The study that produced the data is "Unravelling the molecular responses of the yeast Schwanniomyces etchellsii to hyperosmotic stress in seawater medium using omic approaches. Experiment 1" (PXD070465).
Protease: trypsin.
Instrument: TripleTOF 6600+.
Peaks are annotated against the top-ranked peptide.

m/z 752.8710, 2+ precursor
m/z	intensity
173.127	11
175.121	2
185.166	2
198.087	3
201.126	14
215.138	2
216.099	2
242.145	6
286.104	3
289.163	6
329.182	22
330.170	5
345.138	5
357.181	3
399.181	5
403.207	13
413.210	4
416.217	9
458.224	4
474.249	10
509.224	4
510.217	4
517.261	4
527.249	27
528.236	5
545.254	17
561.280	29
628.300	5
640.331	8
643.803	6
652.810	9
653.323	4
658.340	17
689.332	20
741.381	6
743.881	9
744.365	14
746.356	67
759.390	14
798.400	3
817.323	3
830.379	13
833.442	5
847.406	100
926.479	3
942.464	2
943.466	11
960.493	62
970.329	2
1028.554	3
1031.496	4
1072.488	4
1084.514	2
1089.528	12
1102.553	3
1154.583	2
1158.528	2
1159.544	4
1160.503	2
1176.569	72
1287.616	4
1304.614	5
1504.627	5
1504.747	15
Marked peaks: 175.121 = y1, 289.163 = y2, 403.207 = y3, 474.249 = y4, 561.280 = y5, 689.332 = y6, 746.356 = y7, 847.406 = y8, 960.493 = y9, 1089.528 = y10, 1176.569 = y11, 1304.614 = y12, 652.810 = y12++, 201.126 = b2, 329.182 = b3, 416.217 = b4, 545.254 = b5, 658.340 = b6, 759.390 = b7, 1031.496 = b10, 1102.553 = b11, 830.379 = y8-NH3, 942.464 = y9-H2O, 943.466 = y9-NH3, 1072.488 = y10-NH3, 1158.528 = y11-H2O, 1159.544 = y11-NH3, 1287.616 = y12-NH3, 643.803 = y12-H2O++, 399.181 = b4-NH3, 527.249 = b5-H2O, 528.236 = b5-NH3, 640.331 = b6-H2O, 741.381 = b7-H2O, 798.400 = b8-H2O, 1084.514 = b11-H2O, 173.127 = a2, 517.261 = a5, 743.881 = prec-H2O++, 744.365 = prec-NH3++, 1504.747 = prec, 198.087 = int. QS-H2O, 215.138 = int. IT, 216.099 = int. QS, 330.170 = int. SEI, 458.224 = int. LQSE
ID: SLQSEITGQSANNR
Confidence in the match: firm, 99%
Competing matches: -
Elemental formula: C59H101N21O25 | Precursor error: -0.2 ppm | Backbone bonds with an ion: 12 of 13 | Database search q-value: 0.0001 | Order not fixed by the main ion series: S1-L2